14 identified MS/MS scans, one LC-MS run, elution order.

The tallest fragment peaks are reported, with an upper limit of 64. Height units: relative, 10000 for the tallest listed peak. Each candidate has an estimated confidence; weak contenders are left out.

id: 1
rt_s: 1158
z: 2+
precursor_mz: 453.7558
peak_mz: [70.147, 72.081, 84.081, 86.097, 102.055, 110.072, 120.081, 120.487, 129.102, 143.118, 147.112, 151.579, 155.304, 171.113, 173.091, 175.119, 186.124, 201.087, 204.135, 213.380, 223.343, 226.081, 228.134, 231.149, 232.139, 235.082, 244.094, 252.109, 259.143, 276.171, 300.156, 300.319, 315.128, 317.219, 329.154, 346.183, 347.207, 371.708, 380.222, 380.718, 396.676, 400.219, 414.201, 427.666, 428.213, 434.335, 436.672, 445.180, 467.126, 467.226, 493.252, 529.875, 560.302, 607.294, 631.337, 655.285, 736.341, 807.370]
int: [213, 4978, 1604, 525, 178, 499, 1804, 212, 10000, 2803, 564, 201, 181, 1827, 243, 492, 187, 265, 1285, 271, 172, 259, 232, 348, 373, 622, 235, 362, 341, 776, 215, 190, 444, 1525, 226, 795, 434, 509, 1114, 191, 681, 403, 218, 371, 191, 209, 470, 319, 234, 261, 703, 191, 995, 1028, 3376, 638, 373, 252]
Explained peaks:
147.112	y1+
204.135	y2+
317.219	y3+
560.302	y6+
631.337	y7+
380.222	y8++
276.171	b2+
347.207	b3+
129.102	y1-H2O+
186.124	y2-H2O+
371.708	y8-NH3++
259.143	b2-NH3+
244.094	GAD internal
300.156	ADL internal
315.128	AGAD internal
84.081	immonium K-NH3
86.097	immonium L/I
120.081	immonium F
Sequence: FKAGADLGK
Certainty: 0.99
Competing matches: nothing close
Modifications: none
Calculated monoisotopic mass: 905.4971 Da
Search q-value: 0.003
From protein: DNA-binding protein HU-beta (SAMN05192540_2874, A0A1H4RI68)
Position in protein: 79-87
Measured neutral mass: 905.497 Da

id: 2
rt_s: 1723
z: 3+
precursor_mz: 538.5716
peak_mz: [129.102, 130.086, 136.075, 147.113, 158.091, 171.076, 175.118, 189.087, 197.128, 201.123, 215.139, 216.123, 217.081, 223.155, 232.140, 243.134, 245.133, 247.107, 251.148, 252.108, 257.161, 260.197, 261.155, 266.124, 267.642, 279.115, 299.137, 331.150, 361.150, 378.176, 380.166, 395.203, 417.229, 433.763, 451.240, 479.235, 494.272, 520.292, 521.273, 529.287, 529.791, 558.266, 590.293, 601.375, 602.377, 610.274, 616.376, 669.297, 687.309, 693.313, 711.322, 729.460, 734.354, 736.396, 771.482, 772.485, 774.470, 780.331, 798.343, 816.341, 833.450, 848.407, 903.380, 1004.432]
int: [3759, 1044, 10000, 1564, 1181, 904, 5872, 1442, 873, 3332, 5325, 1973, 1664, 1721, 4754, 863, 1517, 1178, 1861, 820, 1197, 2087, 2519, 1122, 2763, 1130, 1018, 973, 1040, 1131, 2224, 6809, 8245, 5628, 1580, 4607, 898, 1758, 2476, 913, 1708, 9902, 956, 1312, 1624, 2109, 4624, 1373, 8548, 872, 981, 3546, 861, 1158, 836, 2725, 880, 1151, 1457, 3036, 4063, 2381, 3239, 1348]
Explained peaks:
175.118	y1+
232.140	y2+
395.203	y3+
558.266	y4+
687.309	y5+
903.380	y7+
1004.432	y8+
266.124	b3+
380.166	b4+
479.235	b5+
610.274	b6+
711.322	b7+
158.091	y1-NH3+
378.176	y3-NH3+
669.297	y5-H2O+
693.313	b7-H2O+
451.240	a5+
171.076	TS-H2O internal
189.087	TS internal
217.081	SE internal
252.108	HN internal
136.075	immonium Y
Sequence: GAHNVMTSEEYYGR
Certainty: 0.99
Competing matches: nothing close
Modifications: none
Calculated monoisotopic mass: 1612.6940 Da
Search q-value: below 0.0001
Measured neutral mass: 1612.693 Da

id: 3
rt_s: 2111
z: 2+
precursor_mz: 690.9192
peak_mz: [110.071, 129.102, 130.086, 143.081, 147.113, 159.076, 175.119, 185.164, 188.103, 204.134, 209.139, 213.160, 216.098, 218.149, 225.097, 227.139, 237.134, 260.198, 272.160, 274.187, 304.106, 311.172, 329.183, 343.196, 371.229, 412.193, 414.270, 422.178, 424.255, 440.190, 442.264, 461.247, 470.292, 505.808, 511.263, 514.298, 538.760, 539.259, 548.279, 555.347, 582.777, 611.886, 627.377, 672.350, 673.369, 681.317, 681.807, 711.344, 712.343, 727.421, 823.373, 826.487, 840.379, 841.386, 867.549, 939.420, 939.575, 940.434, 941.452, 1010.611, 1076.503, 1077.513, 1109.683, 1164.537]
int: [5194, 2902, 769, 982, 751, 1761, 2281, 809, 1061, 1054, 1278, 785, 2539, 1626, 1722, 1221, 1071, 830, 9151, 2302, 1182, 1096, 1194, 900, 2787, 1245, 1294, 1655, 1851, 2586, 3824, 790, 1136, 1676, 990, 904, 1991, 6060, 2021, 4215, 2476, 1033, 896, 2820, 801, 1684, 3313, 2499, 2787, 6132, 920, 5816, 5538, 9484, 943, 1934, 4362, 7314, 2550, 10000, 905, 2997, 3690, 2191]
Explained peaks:
147.113	y1+
204.134	y2+
514.298	y5+
727.421	y7+
826.487	y8+
939.575	y9+
470.292	y9++
1010.611	y10+
505.808	y10++
1109.683	y11+
611.886	y12++
159.076	b2+
272.160	b3+
371.229	b4+
442.264	b5+
555.347	b6+
867.549	b9+
129.102	y1-H2O+
130.086	y1-NH3+
424.255	b5-H2O+
414.270	a5+
311.172	PNV internal
Sequence: SAIVAIVGRPNVGK
Certainty: 0.99
Competing matches: nothing close
Modifications: none
Calculated monoisotopic mass: 1379.8249 Da
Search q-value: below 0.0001
Measured neutral mass: 1379.824 Da

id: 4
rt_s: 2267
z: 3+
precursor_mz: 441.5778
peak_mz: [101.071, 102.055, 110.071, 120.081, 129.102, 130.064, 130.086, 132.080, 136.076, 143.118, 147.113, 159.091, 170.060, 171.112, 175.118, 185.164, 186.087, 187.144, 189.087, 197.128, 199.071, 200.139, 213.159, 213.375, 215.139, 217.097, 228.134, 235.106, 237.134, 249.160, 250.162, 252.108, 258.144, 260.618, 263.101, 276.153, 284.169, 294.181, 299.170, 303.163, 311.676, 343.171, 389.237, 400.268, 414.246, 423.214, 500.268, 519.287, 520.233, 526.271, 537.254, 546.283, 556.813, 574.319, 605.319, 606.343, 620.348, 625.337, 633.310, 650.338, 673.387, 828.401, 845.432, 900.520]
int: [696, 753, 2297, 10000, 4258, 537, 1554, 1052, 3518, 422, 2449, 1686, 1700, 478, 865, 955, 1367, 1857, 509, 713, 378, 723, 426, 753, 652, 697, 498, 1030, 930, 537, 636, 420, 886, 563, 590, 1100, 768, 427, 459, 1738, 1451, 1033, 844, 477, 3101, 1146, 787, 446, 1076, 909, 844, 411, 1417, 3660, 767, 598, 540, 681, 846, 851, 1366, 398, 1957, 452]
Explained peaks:
147.113	y1+
276.153	y2+
389.237	y3+
574.319	y5+
673.387	y6+
900.520	y8+
519.287	y9++
423.214	b3+
537.254	b4+
650.338	b5+
129.102	y1-H2O+
130.086	y1-NH3+
258.144	y2-H2O+
500.268	y4-NH3+
520.233	b4-NH3+
260.618	b4-NH3++
633.310	b5-NH3+
299.170	GQI internal
101.071	immonium Q
102.055	immonium E
110.071	immonium H
159.091	immonium W
Sequence: WVHNIVGQIEK
Certainty: 0.99
Competing matches: nothing close
Modifications: none
Calculated monoisotopic mass: 1321.7143 Da
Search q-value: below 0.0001
Measured neutral mass: 1321.712 Da

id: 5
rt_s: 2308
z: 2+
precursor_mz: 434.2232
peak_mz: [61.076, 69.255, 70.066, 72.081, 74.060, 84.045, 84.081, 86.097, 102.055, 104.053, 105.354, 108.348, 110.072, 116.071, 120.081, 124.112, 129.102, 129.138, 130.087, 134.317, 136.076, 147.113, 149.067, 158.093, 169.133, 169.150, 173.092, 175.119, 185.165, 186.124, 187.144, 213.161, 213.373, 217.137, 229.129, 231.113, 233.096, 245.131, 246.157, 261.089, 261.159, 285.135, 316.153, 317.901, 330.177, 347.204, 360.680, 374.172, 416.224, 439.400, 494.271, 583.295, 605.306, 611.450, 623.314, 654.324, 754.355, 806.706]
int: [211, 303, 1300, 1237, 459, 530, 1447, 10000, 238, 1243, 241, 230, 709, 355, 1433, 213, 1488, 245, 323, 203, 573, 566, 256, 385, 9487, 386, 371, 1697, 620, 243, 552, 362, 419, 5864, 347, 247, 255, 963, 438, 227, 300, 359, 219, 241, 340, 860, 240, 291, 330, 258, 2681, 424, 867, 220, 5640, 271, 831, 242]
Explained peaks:
175.119	y1+
246.157	y2+
347.204	y3+
494.271	y4+
623.314	y5+
754.355	y6+
245.131	b2+
374.172	b3+
158.093	y1-NH3+
229.129	y2-NH3+
330.177	y3-NH3+
605.306	y5-H2O+
217.137	a2+
173.092	TA internal
233.096	ME-CO internal
261.089	ME internal
74.060	immonium T
84.045	immonium E-H2O
86.097	immonium L/I
102.055	immonium E
104.053	immonium M
120.081	immonium F
Sequence: LMEFTAR
Certainty: 0.99
Competing matches: nothing close
Modifications: none
Calculated monoisotopic mass: 866.4320 Da
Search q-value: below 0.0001
Measured neutral mass: 866.432 Da

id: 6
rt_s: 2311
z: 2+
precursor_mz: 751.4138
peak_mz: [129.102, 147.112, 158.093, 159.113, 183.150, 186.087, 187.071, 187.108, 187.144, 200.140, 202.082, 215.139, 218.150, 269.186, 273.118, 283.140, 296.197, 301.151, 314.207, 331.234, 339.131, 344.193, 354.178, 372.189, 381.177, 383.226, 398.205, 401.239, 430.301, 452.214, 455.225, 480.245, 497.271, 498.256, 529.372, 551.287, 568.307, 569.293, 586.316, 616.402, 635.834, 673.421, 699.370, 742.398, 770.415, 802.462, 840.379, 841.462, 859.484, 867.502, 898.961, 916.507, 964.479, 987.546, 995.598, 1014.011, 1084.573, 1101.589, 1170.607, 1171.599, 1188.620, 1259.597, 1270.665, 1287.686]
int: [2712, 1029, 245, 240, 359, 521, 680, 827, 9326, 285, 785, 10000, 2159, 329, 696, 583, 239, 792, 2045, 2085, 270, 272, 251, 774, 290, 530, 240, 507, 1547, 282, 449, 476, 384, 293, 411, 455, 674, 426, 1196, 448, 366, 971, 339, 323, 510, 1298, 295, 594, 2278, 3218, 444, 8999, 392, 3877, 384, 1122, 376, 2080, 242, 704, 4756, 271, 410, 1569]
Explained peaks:
147.112	y1+
218.150	y2+
331.234	y3+
430.301	y4+
529.372	y5+
616.402	y6+
673.421	y7+
802.462	y8+
859.484	y9+
916.507	y10+
987.546	y11+
1101.589	y12+
1188.620	y13+
1287.686	y14+
215.139	b2+
314.207	b3+
401.239	b4+
586.316	b6+
1171.599	b13+
129.102	y1-H2O+
200.140	y2-H2O+
1170.607	y13-H2O+
1270.665	y14-NH3+
635.834	y14-NH3++
296.197	b3-H2O+
383.226	b4-H2O+
497.271	b5-H2O+
498.256	b5-NH3+
568.307	b6-H2O+
569.293	b6-NH3+
187.144	a2+
158.093	NA-CO internal
159.113	VS-CO internal
186.087	NA internal
187.071	GE internal
187.108	VS internal
202.082	SN internal
273.118	SNA internal
283.140	VSN-H2O internal
301.151	VSN internal
372.189	VSNA internal
Sequence: TIVSNAGGEGSVVIAK
Certainty: 0.99
Competing matches: nothing close
Modifications: none
Calculated monoisotopic mass: 1500.8148 Da
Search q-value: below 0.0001
From protein: Chaperonin GroEL (groEL, A0ABY0TZC6)
Position in protein: 453-468
Measured neutral mass: 1500.813 Da

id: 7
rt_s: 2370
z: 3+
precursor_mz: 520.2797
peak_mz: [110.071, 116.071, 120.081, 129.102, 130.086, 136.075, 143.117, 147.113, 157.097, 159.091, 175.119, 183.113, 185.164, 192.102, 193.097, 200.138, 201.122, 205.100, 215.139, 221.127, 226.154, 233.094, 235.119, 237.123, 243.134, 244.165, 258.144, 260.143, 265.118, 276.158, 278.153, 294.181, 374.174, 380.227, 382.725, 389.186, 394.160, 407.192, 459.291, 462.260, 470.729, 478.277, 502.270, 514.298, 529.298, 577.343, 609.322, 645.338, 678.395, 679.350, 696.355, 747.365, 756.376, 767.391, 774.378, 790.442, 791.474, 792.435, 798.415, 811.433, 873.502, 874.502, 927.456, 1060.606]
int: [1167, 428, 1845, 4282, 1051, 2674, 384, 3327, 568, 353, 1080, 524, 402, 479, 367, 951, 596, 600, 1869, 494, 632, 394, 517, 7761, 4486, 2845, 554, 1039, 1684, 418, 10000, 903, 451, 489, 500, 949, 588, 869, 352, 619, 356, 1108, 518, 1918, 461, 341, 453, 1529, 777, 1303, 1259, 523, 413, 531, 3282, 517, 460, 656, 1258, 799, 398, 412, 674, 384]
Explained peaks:
147.113	y1+
276.158	y2+
462.260	y4+
609.322	y5+
696.355	y6+
767.391	y7+
478.277	b5+
679.350	b7+
792.435	b8+
129.102	y1-H2O+
130.086	y1-NH3+
258.144	y2-H2O+
143.117	a2+
110.071	immonium H
120.081	immonium F
Sequence: AVIHGSNLASFSVEK
Certainty: 0.99
Competing matches: nothing close
Modifications: none
Calculated monoisotopic mass: 1557.8151 Da
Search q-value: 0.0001
Measured neutral mass: 1557.817 Da

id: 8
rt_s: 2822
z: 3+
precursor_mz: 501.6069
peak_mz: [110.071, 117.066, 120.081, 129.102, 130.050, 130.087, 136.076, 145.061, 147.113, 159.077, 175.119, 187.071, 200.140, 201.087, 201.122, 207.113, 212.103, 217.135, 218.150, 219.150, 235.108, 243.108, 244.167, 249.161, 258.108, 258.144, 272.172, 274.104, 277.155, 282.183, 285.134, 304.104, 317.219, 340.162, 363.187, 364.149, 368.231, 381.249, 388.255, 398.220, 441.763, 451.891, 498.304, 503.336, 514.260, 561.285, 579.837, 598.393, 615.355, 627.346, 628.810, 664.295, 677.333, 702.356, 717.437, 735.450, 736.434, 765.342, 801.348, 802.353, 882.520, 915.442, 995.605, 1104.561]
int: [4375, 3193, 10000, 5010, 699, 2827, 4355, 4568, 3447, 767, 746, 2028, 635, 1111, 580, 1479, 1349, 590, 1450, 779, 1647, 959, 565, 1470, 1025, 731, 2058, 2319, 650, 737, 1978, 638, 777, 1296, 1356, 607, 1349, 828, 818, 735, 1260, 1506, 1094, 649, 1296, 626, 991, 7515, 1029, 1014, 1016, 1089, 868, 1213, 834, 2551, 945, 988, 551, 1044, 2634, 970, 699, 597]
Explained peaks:
147.113	y1+
218.150	y2+
317.219	y3+
388.255	y4+
598.393	y6+
735.450	y7+
368.231	y7++
882.520	y8+
441.763	y8++
995.605	y9+
498.304	y9++
579.837	y10++
615.355	y11++
145.061	b2+
274.104	b3+
129.102	y1-H2O+
130.087	y1-NH3+
200.140	y2-H2O+
201.122	y2-NH3+
117.066	a2+
159.077	GE-CO internal
187.071	GE internal
201.087	EA internal
207.113	AY-CO internal
235.108	AY internal
249.161	YI-CO internal
258.108	GEA internal
277.155	YI internal
282.183	PIA internal
285.134	FH internal
364.149	EAY internal
381.249	PIAV internal
398.220	IFH internal
561.285	YIFH internal
110.071	immonium H
120.081	immonium F
136.076	immonium Y
Sequence: SGEAYIFHPIAVAK
Certainty: 0.99
Competing matches: nothing close
Modifications: none
Calculated monoisotopic mass: 1501.7929 Da
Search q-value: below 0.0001
Measured neutral mass: 1501.799 Da

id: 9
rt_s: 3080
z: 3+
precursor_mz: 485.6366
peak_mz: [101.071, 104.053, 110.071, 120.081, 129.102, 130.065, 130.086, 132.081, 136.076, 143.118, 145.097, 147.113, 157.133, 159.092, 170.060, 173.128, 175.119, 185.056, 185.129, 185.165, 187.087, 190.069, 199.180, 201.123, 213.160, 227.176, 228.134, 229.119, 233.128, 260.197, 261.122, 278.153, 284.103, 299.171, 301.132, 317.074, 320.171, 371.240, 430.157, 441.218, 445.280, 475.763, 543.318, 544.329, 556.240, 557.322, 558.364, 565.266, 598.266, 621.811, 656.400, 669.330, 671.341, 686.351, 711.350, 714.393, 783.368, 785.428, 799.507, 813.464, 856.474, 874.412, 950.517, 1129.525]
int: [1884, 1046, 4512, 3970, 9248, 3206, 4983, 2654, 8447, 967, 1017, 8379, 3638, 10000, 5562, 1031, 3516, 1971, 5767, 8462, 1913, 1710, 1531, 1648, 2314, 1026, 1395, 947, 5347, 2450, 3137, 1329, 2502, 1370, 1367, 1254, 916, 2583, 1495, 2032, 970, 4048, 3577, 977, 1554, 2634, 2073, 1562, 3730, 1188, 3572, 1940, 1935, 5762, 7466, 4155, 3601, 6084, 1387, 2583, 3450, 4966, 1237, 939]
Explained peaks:
147.113	y1+
260.197	y2+
445.280	y4+
558.364	y5+
799.507	y7+
543.318	b5+
656.400	b6+
129.102	y1-H2O+
130.086	y1-NH3+
101.071	immonium Q
Sequence: KTAELLLQINAIK
Certainty: 0.90
Competing matches: nothing close
Modifications: none
Calculated monoisotopic mass: 1453.8868 Da
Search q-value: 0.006
Measured neutral mass: 1453.888 Da

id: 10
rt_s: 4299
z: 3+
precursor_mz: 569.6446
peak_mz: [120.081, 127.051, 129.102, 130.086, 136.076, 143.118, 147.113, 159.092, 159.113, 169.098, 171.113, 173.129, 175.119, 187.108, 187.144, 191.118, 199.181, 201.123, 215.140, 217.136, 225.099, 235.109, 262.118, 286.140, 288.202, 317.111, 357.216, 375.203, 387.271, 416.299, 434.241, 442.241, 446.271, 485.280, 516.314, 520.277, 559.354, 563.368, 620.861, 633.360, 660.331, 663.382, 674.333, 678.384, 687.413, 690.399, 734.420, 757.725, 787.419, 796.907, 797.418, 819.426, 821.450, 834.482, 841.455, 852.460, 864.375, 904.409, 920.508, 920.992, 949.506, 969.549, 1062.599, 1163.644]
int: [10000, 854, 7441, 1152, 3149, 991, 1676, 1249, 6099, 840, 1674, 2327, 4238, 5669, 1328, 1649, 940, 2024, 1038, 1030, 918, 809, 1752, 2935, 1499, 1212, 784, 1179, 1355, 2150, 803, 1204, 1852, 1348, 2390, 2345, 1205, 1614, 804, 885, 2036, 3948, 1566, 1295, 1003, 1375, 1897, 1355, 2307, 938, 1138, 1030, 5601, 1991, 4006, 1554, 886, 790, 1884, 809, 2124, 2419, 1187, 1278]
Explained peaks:
175.119	y1+
288.202	y2+
387.271	y3+
516.314	y4+
663.382	y5+
734.420	y6+
821.450	y7+
674.333	b6+
787.419	b7+
120.081	immonium F
Sequence: TKIDESIVSAFEVLR
Certainty: 0.90
Competing matches: nothing close
Modifications: none
Calculated monoisotopic mass: 1705.9251 Da
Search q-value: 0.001
Measured neutral mass: 1705.912 Da

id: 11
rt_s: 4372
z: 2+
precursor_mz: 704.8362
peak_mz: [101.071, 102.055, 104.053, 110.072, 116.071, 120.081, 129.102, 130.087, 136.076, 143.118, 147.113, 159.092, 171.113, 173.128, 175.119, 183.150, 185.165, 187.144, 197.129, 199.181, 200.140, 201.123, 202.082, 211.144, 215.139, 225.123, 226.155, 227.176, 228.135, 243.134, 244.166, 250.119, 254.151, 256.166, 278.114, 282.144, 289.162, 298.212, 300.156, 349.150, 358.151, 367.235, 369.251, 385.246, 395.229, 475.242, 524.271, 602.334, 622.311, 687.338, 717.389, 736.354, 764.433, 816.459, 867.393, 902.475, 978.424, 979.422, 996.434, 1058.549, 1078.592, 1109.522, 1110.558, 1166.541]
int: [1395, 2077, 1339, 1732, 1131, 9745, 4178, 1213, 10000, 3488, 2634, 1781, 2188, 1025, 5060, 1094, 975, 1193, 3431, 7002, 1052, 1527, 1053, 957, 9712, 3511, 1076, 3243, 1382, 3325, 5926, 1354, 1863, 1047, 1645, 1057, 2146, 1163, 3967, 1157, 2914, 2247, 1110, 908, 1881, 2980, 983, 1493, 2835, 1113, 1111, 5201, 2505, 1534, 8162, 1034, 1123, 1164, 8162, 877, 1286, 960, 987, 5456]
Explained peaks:
175.119	y1+
289.162	y2+
475.242	y3+
622.311	y4+
736.354	y5+
867.393	y6+
996.434	y7+
1109.522	y8+
1166.541	y9+
243.134	b2+
300.156	b3+
978.424	y7-H2O+
225.123	b2-H2O+
282.144	b3-H2O+
395.229	b4-H2O+
524.271	b5-H2O+
102.055	a1+
215.139	a2+
143.118	LG-CO internal
171.113	LG internal
104.053	immonium M
120.081	immonium F
159.092	immonium W
979.422	y7-H2O+ isotope
Sequence: ELGLEMNFWNR
Certainty: 0.99
Competing matches: nothing close
Modifications: none
Calculated monoisotopic mass: 1407.6605 Da
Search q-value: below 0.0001
Measured neutral mass: 1407.658 Da

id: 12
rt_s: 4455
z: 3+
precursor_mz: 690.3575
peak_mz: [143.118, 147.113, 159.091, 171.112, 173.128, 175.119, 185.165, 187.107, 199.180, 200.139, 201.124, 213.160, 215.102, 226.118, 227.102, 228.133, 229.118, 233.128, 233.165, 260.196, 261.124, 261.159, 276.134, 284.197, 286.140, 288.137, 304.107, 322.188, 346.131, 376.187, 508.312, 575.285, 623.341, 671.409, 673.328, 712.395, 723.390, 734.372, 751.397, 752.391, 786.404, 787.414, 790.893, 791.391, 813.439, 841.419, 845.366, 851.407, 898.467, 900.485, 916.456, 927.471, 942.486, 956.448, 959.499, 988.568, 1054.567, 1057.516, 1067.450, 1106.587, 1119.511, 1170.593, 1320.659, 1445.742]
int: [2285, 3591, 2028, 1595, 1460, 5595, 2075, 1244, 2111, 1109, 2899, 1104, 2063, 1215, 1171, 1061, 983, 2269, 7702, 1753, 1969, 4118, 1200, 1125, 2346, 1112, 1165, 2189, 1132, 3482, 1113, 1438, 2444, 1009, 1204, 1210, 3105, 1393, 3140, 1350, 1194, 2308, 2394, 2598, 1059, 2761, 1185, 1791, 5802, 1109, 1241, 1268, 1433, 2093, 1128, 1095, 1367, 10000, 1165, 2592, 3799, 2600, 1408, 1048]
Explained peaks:
147.113	y1+
260.196	y2+
508.312	y4+
623.341	y5+
751.397	y6+
898.467	y7+
213.160	b2+
712.395	b6+
813.439	b7+
942.486	b8+
1057.516	b9+
1170.593	b10+
1445.742	b12+
734.372	y6-NH3+
185.165	a2+
376.187	DIF internal
Sequence: VLDRDITEDIFQDTFIK with an M+1 precursor
Certainty: 0.90
Competing matches: nothing close
Modifications: none
Calculated monoisotopic mass: 2067.0524 Da
Measured neutral mass: 2068.051 Da (M+1 peak)

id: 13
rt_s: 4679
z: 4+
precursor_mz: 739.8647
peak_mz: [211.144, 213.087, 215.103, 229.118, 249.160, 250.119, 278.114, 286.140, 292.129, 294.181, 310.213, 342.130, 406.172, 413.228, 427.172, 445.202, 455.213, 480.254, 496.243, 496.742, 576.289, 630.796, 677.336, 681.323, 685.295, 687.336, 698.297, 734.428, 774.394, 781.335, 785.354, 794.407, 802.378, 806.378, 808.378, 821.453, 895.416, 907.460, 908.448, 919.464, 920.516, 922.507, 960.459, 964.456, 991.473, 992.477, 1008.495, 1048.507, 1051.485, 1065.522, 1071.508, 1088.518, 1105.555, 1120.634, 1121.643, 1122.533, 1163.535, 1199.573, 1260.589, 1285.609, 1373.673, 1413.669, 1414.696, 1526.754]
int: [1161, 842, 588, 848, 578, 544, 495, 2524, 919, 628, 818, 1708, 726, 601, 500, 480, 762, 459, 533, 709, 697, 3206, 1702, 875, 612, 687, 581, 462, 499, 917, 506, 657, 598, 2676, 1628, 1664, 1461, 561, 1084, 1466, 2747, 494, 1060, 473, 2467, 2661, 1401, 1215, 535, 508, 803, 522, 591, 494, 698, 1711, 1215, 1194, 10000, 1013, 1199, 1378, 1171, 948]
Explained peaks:
413.228	y3+
576.289	y4+
677.336	y5+
806.378	y6+
919.464	y7+
1048.507	y8+
1163.535	y9+
1260.589	y10+
630.796	y10++
1373.673	y11+
687.336	y11++
286.140	b3+
1065.522	b10+
342.130	PDE internal
406.172	NYQ internal
455.213	LPDE internal
Sequence: GIDVDDITHVINYQLPDEIETYTHR
Certainty: 0.90
Competing matches: nothing close
Modifications: none
Calculated monoisotopic mass: 2955.4250 Da
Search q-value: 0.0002
Measured neutral mass: 2955.430 Da

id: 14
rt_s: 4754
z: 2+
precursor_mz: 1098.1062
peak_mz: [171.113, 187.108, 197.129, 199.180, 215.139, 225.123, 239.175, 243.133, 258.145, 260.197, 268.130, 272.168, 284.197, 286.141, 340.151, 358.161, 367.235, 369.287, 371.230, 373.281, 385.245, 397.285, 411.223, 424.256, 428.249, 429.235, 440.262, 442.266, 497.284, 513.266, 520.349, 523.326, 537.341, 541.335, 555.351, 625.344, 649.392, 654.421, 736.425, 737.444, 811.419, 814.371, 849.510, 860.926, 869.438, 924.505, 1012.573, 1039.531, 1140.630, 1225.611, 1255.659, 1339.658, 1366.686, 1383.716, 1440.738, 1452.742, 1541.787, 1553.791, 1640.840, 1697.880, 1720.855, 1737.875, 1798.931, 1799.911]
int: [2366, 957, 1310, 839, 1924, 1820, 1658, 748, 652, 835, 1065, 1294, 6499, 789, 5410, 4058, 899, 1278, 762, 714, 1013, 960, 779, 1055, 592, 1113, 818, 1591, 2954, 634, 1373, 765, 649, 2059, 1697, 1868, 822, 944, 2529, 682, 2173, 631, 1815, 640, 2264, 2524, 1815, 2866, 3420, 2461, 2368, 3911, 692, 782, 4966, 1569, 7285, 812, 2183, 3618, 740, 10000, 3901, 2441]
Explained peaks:
260.197	y2+
373.281	y3+
520.349	y4+
649.392	y5+
736.425	y6+
849.510	y7+
1012.573	y8+
1140.630	y10+
1255.659	y11+
1383.716	y12+
1440.738	y13+
1541.787	y14+
1697.880	y16+
1798.931	y17+
171.113	b2+
284.197	b3+
397.285	b4+
555.351	b6+
654.421	b7+
1366.686	y12-NH3+
537.341	b6-H2O+
369.287	a4+
197.129	IT-H2O internal
215.139	IT internal
258.145	TGV internal
371.230	ITGV internal
385.245	LITG internal
Sequence: VALITGVTGQDGAYLSEFLLK
Certainty: 0.99
Competing matches: nothing close
Modifications: none
Calculated monoisotopic mass: 2194.1885 Da
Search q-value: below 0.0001
From protein: GDP-mannose 4,6-dehydratase (gmd, A0A1H4MB17)
Position in protein: 3-23
Measured neutral mass: 2194.198 Da

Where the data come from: Species sampled: Maribacter sp. MAR_2009_72. Conditions of this sample: strain: MAR_2009_72 (DSM 29384); material: cells; medium: HaHa_100V with 0.3 g/L casamino acids; treatment: galactose; dose: 2 g/L; time: harvest at OD600 0.25. Peptides were generated by digestion with trypsin. Acquired on Q Exactive HF with HCD.